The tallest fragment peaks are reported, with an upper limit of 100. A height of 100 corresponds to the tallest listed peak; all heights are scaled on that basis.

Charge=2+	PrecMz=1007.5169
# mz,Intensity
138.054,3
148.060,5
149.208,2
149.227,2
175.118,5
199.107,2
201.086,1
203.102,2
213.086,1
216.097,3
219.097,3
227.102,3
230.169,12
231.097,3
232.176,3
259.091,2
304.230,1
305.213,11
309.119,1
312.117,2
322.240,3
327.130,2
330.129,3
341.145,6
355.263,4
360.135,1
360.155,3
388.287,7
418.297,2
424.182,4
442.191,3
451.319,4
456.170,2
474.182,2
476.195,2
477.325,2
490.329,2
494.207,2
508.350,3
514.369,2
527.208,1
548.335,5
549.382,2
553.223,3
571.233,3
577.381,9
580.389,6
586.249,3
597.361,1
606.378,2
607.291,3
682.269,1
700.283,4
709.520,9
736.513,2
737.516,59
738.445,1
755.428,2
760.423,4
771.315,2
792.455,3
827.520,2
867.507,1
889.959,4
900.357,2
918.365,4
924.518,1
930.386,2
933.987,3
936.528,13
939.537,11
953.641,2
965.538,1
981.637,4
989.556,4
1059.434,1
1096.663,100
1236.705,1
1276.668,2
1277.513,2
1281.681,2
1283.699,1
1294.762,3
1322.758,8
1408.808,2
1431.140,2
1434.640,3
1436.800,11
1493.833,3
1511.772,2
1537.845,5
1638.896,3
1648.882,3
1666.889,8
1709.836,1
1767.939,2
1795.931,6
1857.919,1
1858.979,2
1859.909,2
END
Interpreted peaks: y1 +E 148.060 | y2 +A 219.097 | y8 918.365 | y11 +PFD 1277.513 | b1 +[TMTpro]-K[TMTpro] 737.516 | b3 +PF 981.637 | b4 +D 1096.663 | b6 +PE 1322.758 | b7 +N 1436.800 | b8 +T 1537.845 | b9 +E 1666.889 | b10 +E 1795.931 | b11++ +A 933.987 | y2-H2O 201.086 | y3-H2O 330.129 | y8-H2O 900.357 | b8-H2O++ 760.423 | b9-H2O 1648.882 | b10-NH3++ 889.959 | a1 709.520 | a3 953.641 | a6 1294.762 | a7 1408.808 | a9 1638.896 | a10 1767.939 | int(PE-CO) 199.107 | int(TE-CO) 203.102 | int(DP) 213.086 | int(NT) 216.097 | int(PE) 227.102 | int(TE) 231.097 | int(EE) 259.091 | int(PEN) 341.145 | int(PFD) 360.155 | int(PENT) 442.191 | int(DPEN) 456.170 | int(ENTE) 474.182 | int(PENTE) 571.233 | int(PFDPE) 586.249 | cleaved tag 305.213
Peptide call: [TMTpro]-K[TMTpro]PFDPENTEEAE, 0.99
Formula: C76[13C]14H138N16[15N]4O31 | Error: +0.2 ppm | Cleavages seen: 9 of 11 | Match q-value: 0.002 | Cleavage: one end was not made by the enzyme | Order not shown by the fragments: P2-F3, P5-E6

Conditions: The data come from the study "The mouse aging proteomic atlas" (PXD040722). Sample from Mus musculus. The sample: strain: C57BL/6J; genotype: wild type; mixed in run: ages 6, 15, 24 and 30 months. For digestion, trypsin was used. Spectra from Orbitrap Fusion Lumos.